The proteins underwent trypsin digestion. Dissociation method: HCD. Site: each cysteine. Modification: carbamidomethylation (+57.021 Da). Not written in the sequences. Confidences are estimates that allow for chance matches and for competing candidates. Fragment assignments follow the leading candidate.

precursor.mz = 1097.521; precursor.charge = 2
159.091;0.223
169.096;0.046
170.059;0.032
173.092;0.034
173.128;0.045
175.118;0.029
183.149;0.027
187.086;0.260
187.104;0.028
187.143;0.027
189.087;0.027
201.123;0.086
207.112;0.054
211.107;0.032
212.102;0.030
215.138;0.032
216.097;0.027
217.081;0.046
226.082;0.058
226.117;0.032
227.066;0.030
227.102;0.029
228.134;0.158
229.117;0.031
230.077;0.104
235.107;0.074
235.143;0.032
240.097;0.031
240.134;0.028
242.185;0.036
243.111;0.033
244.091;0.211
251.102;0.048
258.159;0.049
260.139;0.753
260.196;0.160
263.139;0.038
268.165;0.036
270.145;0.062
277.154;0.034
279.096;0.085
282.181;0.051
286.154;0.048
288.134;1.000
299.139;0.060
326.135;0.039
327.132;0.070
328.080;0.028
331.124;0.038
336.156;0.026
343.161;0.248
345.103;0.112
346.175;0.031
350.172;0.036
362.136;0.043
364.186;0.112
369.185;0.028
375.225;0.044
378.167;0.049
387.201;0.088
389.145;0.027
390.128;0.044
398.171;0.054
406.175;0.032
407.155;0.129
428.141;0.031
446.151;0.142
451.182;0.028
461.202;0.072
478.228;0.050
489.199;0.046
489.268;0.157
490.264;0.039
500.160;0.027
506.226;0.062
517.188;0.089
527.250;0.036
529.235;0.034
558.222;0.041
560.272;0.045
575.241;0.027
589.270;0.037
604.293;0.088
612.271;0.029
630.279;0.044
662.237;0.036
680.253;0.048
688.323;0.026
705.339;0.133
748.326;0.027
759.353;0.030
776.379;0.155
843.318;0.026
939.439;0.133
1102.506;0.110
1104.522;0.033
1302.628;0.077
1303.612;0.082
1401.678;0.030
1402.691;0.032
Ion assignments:
260.196,y2 +IK
375.225,y3 +D
489.268,y4 +N
604.293,y5 +D
705.339,y6 +T
776.379,y7 +A
939.439,y8 +Y
1102.506,y9 +Y
1302.628,y11 +SL
1401.678,y12 +V
288.134,b2 +TW
387.201,b3 +V
630.279,b5 +QD
242.185,y2-H2O
688.323,y6-NH3
759.353,y7-NH3
369.185,b3-H2O
612.271,b5-H2O
260.139,a2
173.092,int AT
173.128,int SL-CO
189.087,int TD-CO
201.123,int SL
207.112,int YA-CO
216.097,int QD-CO
217.081,int TD
228.134,int VQ
229.117,int DI
230.077,int DN
235.107,int YA
235.143,int YV-CO
244.091,int QD
251.102,int DY-CO
258.159,int WV-CO
263.139,int YV
277.154,int LY
279.096,int DY
286.154,int WV
299.139,int YY-CO
327.132,int YY
331.124,int TDN
336.156,int YAT
343.161,int VQD
345.103,int DND
346.175,int SLY-H2O
350.172,int YVS
364.186,int SLY
378.167,int DYV
398.171,int YYA
407.155,int QDY
446.151,int TDND
451.182,int YATD
506.226,int VQDY
527.250,int SLYY
529.235,int WVQD
159.091,Imm-W
1402.691,y12 13C
Call: TWVQDYVSLYYATDNDIK
Posterior probability: 99%
Modified residues: none | Calculated mass: 2193.0266 Da | Explained intensity: 76%